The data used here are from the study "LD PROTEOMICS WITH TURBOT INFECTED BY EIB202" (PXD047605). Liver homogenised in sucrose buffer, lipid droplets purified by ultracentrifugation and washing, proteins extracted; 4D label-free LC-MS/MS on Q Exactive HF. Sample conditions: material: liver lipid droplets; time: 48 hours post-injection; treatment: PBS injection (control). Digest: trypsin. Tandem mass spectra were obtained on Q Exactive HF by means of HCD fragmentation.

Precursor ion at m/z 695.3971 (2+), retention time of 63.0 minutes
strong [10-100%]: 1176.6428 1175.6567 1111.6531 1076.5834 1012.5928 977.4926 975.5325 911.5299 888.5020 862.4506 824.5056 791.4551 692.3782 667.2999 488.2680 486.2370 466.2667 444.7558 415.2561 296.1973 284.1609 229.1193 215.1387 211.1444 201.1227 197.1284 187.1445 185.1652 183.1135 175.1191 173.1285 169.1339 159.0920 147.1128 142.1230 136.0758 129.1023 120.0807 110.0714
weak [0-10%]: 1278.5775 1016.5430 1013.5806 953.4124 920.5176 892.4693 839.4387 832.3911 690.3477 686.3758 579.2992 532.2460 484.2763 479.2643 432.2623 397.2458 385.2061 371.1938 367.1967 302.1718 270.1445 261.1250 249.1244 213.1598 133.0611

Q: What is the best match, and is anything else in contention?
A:
#1 LTVTSPVLM[Oxidation]WVK	almost certain

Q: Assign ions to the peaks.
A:
y1-H2O: 129.10
y1: 147.11
imm W: 159.09
int TV-CO: 173.13
int TV-H2O: 183.11
int VL-CO: 185.17
a2: 187.14
b2-H2O: 197.13
int TV: 201.12
int VL: 213.16
b2: 215.14
int LM[Oxidation]: 261.13
int SPV: 284.16
b3-H2O: 296.20
int TVT: 302.17
int VTSP: 385.21
b4-H2O: 397.25
b4: 415.26
y3: 432.26
y7++: 444.76
y8-H2O++: 479.26
b5-H2O: 484.28
y8++: 488.27
y4: 579.30
y5: 692.38
y6: 791.46
y7-CH4SO: 824.51
y7: 888.50
y8: 975.53
y9: 1076.58
y10-CH4SO: 1111.65
y10: 1175.66

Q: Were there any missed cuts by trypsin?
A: No site was missed.